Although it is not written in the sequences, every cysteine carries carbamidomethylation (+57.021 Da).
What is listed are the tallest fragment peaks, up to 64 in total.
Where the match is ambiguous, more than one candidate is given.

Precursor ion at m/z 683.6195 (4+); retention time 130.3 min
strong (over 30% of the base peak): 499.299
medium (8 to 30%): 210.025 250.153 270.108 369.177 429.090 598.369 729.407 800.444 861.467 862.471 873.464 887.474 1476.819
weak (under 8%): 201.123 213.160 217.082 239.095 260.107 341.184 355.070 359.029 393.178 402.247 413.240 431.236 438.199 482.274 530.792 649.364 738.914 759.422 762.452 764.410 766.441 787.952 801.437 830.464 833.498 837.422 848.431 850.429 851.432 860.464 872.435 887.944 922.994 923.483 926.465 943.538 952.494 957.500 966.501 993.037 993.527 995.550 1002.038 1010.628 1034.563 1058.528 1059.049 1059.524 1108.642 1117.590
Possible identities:
#1 VLEAVHIASNKNTVPGDVSAMVPGGIR 0.99
Modifications: none; Chemical formula: C118H199N35O37S; Calculated mass: 2730.4487 Da; Error: +0.1 ppm; Share of listed intensity explained: 61%; Observed mass: 2730.449 Da
Fragment ions:
402.247 y(4)+
499.299 y(5)+
250.153 y(5)++
598.369 y(6)+
729.407 y(7)+
800.444 y(8)+
887.474 y(9)+
213.160 b(2)+
413.240 b(4)+
649.364 b(6)+
762.452 b(7)+
1034.563 b(10)+
1476.819 b(14)+
738.914 b(14)++
873.464 b(17)++
922.994 b(18)++
1002.038 b(20)++
482.274 y(5)-NH3+
957.500 b(19)-H2O++
993.527 b(20)-NH3++
1059.049 b(21)-NH3++
201.123 int TV
270.108 int PGD
369.177 int VPGD

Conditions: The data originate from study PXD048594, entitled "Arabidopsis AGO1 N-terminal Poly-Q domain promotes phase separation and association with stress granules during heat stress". Taxonomy: Arabidopsis thaliana. Protease used: trypsin. Measurements were performed with Q Exactive Plus as the instrument.